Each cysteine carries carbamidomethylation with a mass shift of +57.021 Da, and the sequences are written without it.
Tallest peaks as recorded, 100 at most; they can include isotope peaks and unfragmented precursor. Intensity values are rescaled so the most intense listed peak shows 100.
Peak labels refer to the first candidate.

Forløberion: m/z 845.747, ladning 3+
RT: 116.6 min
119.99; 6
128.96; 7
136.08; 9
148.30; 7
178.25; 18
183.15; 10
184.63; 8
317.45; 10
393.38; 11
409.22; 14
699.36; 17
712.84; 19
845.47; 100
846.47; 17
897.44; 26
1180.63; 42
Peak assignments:
y3 +YAR	409.22
y8	897.44
y11 +GLI	1180.63
immonium Y	136.08
Leading candidate: M[+15.9949]CPIETPEGPNIGLINSLSSYAR [about even]; M[+15.9949]CPLETPEGPNIGLINSLSSYAR [less likely]
The sequence fits with Ile and with Leu.

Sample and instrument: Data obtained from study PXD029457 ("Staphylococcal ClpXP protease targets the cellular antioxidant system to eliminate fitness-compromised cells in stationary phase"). Taxon: Staphylococcus aureus. Peptides were produced with trypsin as the protease. Recorded on Orbitrap Fusion Lumos.